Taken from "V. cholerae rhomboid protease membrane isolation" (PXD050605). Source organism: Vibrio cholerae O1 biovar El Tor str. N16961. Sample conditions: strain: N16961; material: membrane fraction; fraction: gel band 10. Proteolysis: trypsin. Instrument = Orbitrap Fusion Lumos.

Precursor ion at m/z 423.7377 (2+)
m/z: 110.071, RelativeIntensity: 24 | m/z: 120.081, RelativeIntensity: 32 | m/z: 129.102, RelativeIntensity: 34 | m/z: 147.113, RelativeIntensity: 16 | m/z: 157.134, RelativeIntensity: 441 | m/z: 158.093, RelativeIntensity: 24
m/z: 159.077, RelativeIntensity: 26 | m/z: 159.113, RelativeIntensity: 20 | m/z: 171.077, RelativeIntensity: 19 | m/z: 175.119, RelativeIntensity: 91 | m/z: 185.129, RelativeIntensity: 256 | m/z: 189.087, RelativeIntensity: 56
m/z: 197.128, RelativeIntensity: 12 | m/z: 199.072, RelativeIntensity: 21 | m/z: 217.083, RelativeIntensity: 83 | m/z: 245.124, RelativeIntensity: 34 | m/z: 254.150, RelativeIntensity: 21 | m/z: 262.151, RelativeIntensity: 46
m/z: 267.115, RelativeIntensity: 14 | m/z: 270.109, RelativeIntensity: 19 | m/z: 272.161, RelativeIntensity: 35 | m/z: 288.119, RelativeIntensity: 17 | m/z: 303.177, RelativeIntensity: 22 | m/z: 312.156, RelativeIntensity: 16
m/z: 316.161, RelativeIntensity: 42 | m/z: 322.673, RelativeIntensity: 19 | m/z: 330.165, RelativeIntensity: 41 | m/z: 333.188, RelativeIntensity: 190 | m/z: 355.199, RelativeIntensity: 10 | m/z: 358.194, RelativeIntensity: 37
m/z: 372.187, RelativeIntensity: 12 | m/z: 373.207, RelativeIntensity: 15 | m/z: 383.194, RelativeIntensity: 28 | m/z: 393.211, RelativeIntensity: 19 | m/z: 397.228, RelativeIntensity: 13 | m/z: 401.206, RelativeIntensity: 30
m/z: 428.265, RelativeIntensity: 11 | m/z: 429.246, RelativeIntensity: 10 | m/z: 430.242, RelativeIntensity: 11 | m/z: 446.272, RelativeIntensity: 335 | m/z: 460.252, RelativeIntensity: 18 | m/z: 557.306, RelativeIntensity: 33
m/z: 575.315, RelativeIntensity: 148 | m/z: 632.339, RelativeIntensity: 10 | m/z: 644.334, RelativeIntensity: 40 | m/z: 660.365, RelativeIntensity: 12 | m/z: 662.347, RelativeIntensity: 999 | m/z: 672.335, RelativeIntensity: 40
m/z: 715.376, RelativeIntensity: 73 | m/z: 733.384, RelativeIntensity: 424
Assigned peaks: a2 at 157.134 | y1-NH3 at 158.093 | AS internal at 159.077 | y1 at 175.119 | b2 at 185.129 | SE-CO internal at 189.087 | SE-H2O internal at 199.072 | SE internal at 217.083 | y2-NH3 at 245.124 | b3-H2O at 254.150 | y2 at 262.151 | ASE-H2O internal at 270.109 | b3 at 272.161 | ASE internal at 288.119 | SEI-H2O internal at 312.156 | y3-NH3 at 316.161 | y6-H2O++ at 322.673 | SEI internal at 330.165 | y3 at 333.188 | y7-H2O++ at 358.194 | a4 at 373.207 | b4-H2O at 383.194 | b4 at 401.206 | y4-H2O at 428.265 | y4-NH3 at 429.246 | y4 at 446.272 | y5-H2O at 557.306 | y5 at 575.315 | y6-H2O at 644.334 | y6 at 662.347 | y7-H2O at 715.376 | y7 at 733.384
Proposed peptide: LASEIASR
Chance of being right: 99%
Alternative assignments: n/a
Modified residues: none; Intensity explained: 92%; Bonds covered: 7 of 7; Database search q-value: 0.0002; Protein's organism: Vibrio cholerae; Precursor neutral mass: 845.461 Da